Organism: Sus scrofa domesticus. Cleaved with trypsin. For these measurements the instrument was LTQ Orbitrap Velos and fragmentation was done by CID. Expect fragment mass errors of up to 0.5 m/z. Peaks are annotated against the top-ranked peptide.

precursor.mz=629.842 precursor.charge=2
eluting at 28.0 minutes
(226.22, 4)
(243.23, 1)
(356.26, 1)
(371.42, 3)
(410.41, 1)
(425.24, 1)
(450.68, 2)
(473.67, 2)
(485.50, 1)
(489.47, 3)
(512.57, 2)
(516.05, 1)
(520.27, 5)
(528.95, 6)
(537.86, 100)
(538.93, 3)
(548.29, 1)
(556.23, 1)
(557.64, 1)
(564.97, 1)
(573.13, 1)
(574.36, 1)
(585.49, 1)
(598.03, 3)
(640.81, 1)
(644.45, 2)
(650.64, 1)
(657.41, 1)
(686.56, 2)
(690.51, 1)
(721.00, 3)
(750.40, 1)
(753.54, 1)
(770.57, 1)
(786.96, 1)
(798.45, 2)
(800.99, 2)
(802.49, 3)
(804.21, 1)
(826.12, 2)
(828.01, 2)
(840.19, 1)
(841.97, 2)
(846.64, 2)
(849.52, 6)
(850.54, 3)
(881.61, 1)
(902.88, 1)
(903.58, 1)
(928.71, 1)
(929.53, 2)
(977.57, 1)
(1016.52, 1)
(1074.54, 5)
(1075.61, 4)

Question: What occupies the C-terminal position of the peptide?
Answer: Lysine [K].

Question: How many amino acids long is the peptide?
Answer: It has 11 residues.

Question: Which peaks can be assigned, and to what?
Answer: 537.86: y9++ | 528.95: y9-H2O++ | 849.52: y7 | 1074.54: y9 | 1075.61: y9 isotope | 371.42: y3 | 850.54: y7 isotope | 489.47: y8++ | 686.56: y6

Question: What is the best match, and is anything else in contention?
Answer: AIPQYTTISHK
Reliability: 0.99